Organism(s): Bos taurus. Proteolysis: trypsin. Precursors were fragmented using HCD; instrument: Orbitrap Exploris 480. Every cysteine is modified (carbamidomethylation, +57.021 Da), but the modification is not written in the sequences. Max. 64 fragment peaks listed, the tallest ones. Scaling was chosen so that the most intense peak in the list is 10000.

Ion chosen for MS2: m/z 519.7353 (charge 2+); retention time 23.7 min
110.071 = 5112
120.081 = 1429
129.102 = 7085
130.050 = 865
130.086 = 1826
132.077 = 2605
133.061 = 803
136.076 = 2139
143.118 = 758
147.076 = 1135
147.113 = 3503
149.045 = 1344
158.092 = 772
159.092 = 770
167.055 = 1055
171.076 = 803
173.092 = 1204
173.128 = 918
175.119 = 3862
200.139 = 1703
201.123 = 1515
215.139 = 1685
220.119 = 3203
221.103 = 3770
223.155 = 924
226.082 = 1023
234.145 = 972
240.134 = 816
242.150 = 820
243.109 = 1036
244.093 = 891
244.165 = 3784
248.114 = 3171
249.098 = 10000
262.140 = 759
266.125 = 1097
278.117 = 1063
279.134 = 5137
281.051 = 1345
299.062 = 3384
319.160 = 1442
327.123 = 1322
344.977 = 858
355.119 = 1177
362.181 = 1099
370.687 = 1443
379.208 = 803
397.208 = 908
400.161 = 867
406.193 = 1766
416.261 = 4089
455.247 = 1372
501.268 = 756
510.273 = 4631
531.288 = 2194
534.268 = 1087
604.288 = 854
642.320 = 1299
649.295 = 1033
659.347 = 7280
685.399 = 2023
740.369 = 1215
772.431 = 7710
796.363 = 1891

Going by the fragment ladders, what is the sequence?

Taking the precursor at m/z 519.7353 with its charge of 2+, we get a neutral mass of 1037.456 Da.

For the y series, read from the C-terminus and start from water plus a proton (19.018):
y1 147.113: +128.095 = K
y2 234.145: +87.032 = S
y3 397.208: +163.063 = Y
y4 534.268: +137.060 = H
y5 649.295: +115.027 = D
y6 796.363: +147.068 = F
Intact peptide (MH+) less the final y ion: 242.10 = tentatively N + Q, order unknown

Combined: (242.10 Da)FDHYSK. These steps give only the mass of each gap.

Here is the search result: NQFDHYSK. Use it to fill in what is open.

NQ accounts for the 242.10 gap (calc. 242.102).
The peptide's calculated mass is 1037.457 Da.

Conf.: very strong, 99%
Annotation: 147.113 y1, 234.145 y2, 397.208 y3, 534.268 y4, 649.295 y5, 796.363 y6, 243.109 b2, 129.102 y1-H2O, 130.086 y1-NH3, 226.082 b2-NH3, 362.181 a3, 110.071 immonium H, 120.081 immonium F, 136.076 immonium Y